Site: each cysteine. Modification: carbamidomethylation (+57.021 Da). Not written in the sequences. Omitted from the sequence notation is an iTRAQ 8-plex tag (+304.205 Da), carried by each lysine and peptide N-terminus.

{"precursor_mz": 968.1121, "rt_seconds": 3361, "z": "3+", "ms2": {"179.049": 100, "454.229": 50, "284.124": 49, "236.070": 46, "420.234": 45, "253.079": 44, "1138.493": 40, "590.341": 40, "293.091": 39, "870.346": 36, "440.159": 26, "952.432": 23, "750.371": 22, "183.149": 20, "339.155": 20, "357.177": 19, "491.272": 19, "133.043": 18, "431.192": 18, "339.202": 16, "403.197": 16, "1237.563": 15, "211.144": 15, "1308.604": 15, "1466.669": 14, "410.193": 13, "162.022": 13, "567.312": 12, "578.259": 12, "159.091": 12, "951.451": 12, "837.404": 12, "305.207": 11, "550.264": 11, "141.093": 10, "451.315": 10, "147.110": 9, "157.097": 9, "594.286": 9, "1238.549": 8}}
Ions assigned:
179.049  y1 +C
236.070  y2 +G
293.091  y3 +G
440.159  y4 +F
870.346  y8
420.234  b1 +N[+0.9840]
491.272  b2 +A
590.341  b3 +V
750.371  b4 +C
837.404  b5 +S
952.432  b6 +N[+0.9840]
1138.493  b8 +GE
1237.563  b9 +V
1308.604  b10 +A
1466.669  b12 +GT
183.149  int PI-CO
211.144  int PI
284.124  int PAD
339.202  int PIQ
357.177  int IQD
431.192  int PADF
454.229  int PIQD
567.312  int PIQDL
578.259  int PADFF
133.043  immonium C(cam)
Best candidate: N[+0.9840]AVCSN[+0.9840]GEVAGTPIQDLPADFFGGC, very strong
Modified residues: deamidation on N1 and deamidation on N6 | Formula: C117[13C]7H188N31[15N]O44S2 | Error: +1.4 ppm | Intensity explained: 78% | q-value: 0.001 | Protein: Putative chondroadherin-like protein (C7M84_004348, A0A423TKQ5) | Protein's organism: Penaeus vannamei | Neutral mass: 2901.314 Da

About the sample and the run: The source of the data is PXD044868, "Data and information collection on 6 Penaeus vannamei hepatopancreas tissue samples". The sample comes from Penaeus vannamei. Recorded for this sample: material: hepatopancreas; treatment: white spot syndrome virus infection; time: 12 h post infection. Digestion was done with trypsin. Spectra from Q Exactive HF.